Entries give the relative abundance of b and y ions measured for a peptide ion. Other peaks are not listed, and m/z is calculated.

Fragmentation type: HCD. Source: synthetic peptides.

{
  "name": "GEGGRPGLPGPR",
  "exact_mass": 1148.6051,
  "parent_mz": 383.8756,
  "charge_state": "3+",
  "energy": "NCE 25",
  "m_z": [482.278,426.246,213.627,187.071,693.404,329.193,453.767,724.374,611.290,362.690],
  "rel_int": [100,15,11,7,4,3,3,3,2,1],
  "annotation": ["y10^2+","y4","y4^2+","b2","y7","y3","y9^2+","b8","b7","b8^2+"]
}

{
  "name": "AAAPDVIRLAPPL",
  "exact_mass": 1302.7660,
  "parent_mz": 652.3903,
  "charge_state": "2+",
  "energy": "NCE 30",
  "m_z": [326.207,978.573,229.155,1090.662,545.835,143.081,214.119,779.514,878.582,993.609,132.102,666.430,907.536,538.317,397.245,525.267,1161.699,311.171,397.730,454.272,489.790,794.452],
  "rel_int": [100,50,23,18,15,13,8,8,5,5,4,4,4,3,2,2,2,1,1,1,1,1],
  "annotation": ["y3","b10","y2","y10","y10^2+","b2","b3","y7","y8","y9","y1","y6","b9","b11^2+","y4","b6","y11","b4","b8^2+","b9^2+","b10^2+","b8"]
}

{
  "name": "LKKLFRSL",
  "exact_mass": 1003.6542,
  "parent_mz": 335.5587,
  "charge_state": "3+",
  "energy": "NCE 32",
  "m_z": [635.388,522.303,763.482,375.235,446.292,382.245,242.186,132.102,219.134,370.281,437.287],
  "rel_int": [100,70,58,13,12,6,4,3,3,3,2],
  "annotation": ["y5","y4","y6","y3","y7^2+","y6^2+","b2","y1","y2","b3","b7^2+"]
}

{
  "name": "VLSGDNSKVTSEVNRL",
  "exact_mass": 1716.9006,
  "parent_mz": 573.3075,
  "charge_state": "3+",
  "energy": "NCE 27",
  "m_z": [753.381,213.160,809.923,818.437,709.865,717.389,917.505,132.102,501.314,623.841,630.357,681.355,801.410,300.192,402.246,1045.600,566.820,900.479,1132.632],
  "rel_int": [100,18,16,12,10,8,8,7,4,4,3,3,3,2,2,2,1,1,1],
  "annotation": ["y14^2+","b2","y15^2+","y7","y13^2+","y6","y8","y1","y4","y11^2+","y5","y12^2+","b8","b3","y3","y9","y10^2+","b9","y10"]
}

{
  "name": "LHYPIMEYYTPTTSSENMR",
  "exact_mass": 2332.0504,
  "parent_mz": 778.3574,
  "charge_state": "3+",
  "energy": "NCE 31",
  "m_z": [1022.457,414.214,251.150,884.433,824.357,1047.497,925.404,511.732,723.309,1123.505,636.277,1210.560,624.350,755.391,175.119,420.202,562.256,442.720,549.245,306.159,960.429,1286.568,1311.608,524.252,511.266],
  "rel_int": [100,34,32,32,29,26,25,23,22,13,12,8,7,7,6,6,5,4,4,3,3,3,3,2,1],
  "annotation": ["y9","b3","b2","b7","y7","b8","y8","y9^2+","y6","y10","y5","b9","b5","b6","y1","y3","y10^2+","b7^2+","y4","y2","y16^2+","y11","b10","b8^2+","b4"]
}

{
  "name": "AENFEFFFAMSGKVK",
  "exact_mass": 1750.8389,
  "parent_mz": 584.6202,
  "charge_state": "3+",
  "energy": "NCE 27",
  "m_z": [776.387,201.087,719.365,867.476,720.407,649.370,645.831,581.310,518.330,147.113,1014.544,840.908,1161.613,315.130,434.241,1290.655,507.776,431.298,885.378,246.181,360.707,325.189,738.309],
  "rel_int": [100,44,36,35,26,24,22,19,16,15,15,13,13,9,8,8,6,5,5,3,3,2,2],
  "annotation": ["y13^2+","b2","y12^2+","y8","y7","y6","y11^2+","y10^2+","y5","y1","y9","y14^2+","y10","b3","y8^2+","y11","y9^2+","y4","b7","y2","y7^2+","y6^2+","b6"]
}

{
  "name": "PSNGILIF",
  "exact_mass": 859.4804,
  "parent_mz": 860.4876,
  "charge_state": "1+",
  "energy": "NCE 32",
  "m_z": [356.156,469.241,582.325,299.135,695.409,185.092],
  "rel_int": [100,82,55,20,12,8],
  "annotation": ["b4","b5","b6","b3","b7","b2"]
}

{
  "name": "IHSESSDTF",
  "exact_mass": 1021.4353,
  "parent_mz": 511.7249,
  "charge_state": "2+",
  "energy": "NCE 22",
  "m_z": [166.086,857.364,756.316,429.185,267.134,251.150,554.257,378.662,641.289,467.225],
  "rel_int": [100,97,49,41,29,8,5,4,4,3],
  "annotation": ["y1","b8","b7","b8^2+","y2","b2","b5","b7^2+","b6","b4"]
}

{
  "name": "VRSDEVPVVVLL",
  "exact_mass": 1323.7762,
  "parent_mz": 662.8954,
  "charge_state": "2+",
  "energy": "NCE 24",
  "m_z": [540.806,491.272,1080.605,981.536,245.186,597.348,882.468,686.347,441.738,344.254,639.444,392.203,443.323,1193.689],
  "rel_int": [100,86,54,52,29,20,18,13,10,6,5,4,2,2],
  "annotation": ["b10^2+","b9^2+","b10","b9","y2","b11^2+","b8","b6","b8^2+","y3","y6","b7^2+","y4","b11"]
}

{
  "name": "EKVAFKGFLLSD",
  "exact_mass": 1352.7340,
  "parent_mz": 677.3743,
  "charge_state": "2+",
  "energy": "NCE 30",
  "m_z": [221.077,997.535,357.213,1096.604,1020.588,258.145,926.498,779.430,1133.672,334.161,567.340,428.250,612.853,134.045,703.414,907.504,575.319,510.797,610.856],
  "rel_int": [100,69,54,51,30,27,27,22,22,19,19,17,11,10,10,10,9,7,6],
  "annotation": ["y2","y9","b3","y10","b9","b2","y8","y7","b10","y3","b10^2+","b4","y11^2+","y1","b6","b8","b5","b9^2+","b11^2+"]
}

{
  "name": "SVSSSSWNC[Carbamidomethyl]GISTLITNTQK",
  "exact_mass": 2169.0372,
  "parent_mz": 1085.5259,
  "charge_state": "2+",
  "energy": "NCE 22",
  "m_z": [591.310,1005.557,704.394,992.476,1165.494,1175.663,1449.737,1579.742,490.262,817.478,948.960,1335.694,1722.848],
  "rel_int": [100,100,40,40,40,40,40,40,20,20,20,20,20],
  "annotation": ["y5","y9","y6","y18^2+","b11","y11","y13","b15","y4","y7","y17^2+","y12","y15"]
}

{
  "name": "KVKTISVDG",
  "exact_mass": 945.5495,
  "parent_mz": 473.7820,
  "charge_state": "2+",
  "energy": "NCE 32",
  "m_z": [191.066,657.429,756.498,436.266,719.393,570.397,228.171,818.462,290.135,329.218,378.753,457.313,377.167],
  "rel_int": [100,38,30,22,21,14,13,10,8,6,5,3,2],
  "annotation": ["y2","b6","b7","b8^2+","y7","b5","b2","y8","y3","b6^2+","b7^2+","b4","y4"]
}

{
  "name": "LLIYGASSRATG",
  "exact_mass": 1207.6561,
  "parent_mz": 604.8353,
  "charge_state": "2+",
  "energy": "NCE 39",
  "m_z": [227.175,869.411,706.348,982.495,578.289,649.326,340.259,491.257,404.225,1095.579,177.087],
  "rel_int": [100,85,80,30,14,13,6,6,3,3,2],
  "annotation": ["b2","y9","y8","y10","y6","y7","b3","y5","y4","y11","y2"]
}